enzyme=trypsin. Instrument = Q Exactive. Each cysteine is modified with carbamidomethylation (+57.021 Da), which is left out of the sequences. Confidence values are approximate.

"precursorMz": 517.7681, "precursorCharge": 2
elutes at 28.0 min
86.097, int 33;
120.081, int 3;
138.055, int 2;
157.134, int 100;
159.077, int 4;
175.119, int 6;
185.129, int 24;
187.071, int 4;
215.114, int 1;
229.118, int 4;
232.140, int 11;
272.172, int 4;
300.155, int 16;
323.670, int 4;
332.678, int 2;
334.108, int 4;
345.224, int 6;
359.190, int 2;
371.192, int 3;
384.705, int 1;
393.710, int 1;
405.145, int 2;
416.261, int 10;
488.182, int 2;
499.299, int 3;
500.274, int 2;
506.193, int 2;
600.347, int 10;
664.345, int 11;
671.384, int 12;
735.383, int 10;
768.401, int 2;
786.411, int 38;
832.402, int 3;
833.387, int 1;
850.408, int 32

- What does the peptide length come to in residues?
  Residues: 10.

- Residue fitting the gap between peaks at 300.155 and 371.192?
  A difference of 71.037 is observed; it matches alanine (A), residue mass 71.037.

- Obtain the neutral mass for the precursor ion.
  Neutral mass: 1033.522 Da; formula: (m/z − 1.00728) × 2.

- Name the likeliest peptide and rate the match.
  AIDAM(+15.99)TAIGR (confidence 99%)

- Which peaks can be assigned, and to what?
  86.10 -> immonium L/I; 157.13 -> a2; 159.08 -> int. DA-CO; 175.12 -> y1; 185.13 -> b2; 187.07 -> int. DA; 215.11 -> y2-NH3; 229.12 -> int. ID; 232.14 -> y2; 300.16 -> b3; 323.67 -> y6-H2O++; 332.68 -> y6++; 334.11 -> int. DAM(+15.99); 345.22 -> y3; 359.19 -> y7-H2O++; 371.19 -> b4; 416.26 -> y4; 499.30 -> y5-H2O; 600.35 -> y6-CH4SO; 664.35 -> y6; 671.38 -> y7-CH4SO; 735.38 -> y7; 786.41 -> y8-CH4SO; 832.40 -> y8-H2O; 833.39 -> y8-NH3; 850.41 -> y8